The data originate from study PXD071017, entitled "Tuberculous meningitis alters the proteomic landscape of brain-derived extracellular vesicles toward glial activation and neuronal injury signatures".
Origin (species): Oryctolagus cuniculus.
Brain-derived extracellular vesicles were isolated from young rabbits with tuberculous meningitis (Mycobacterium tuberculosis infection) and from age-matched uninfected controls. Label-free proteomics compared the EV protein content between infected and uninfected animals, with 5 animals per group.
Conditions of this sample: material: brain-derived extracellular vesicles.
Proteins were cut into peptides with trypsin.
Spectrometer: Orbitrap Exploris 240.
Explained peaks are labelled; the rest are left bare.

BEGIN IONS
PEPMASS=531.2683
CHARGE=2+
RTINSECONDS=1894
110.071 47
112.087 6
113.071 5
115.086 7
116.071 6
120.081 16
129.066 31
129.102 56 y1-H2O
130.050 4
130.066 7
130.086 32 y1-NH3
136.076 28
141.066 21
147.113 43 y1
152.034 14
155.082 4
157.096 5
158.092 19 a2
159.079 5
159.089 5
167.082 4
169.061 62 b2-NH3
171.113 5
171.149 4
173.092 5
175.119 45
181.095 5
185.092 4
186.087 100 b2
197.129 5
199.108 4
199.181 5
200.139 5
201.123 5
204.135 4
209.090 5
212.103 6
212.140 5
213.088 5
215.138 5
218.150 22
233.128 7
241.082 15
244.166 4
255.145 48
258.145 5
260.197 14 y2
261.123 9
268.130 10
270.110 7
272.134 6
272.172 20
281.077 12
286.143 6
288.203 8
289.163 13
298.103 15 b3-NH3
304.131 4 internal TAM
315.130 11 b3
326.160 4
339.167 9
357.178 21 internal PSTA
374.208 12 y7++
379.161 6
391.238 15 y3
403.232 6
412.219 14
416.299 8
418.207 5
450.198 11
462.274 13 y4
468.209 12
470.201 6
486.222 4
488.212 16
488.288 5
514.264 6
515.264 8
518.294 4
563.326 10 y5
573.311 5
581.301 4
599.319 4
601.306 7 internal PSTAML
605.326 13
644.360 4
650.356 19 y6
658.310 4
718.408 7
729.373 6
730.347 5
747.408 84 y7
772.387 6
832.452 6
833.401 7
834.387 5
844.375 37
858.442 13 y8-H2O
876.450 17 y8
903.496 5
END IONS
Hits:
- GQEPSTAMLK	secure
Formula: C44H76N12O16S
Calculated monoisotopic mass: 1060.5223 Da
Mass error: -0.2 ppm
Intensity explained: 42%
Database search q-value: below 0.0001
Protein: Microtubule-associated protein (MAP2, A0A5F9CBQ4)
Protein positions: 487-496
Order not shown by the fragments: G1-Q2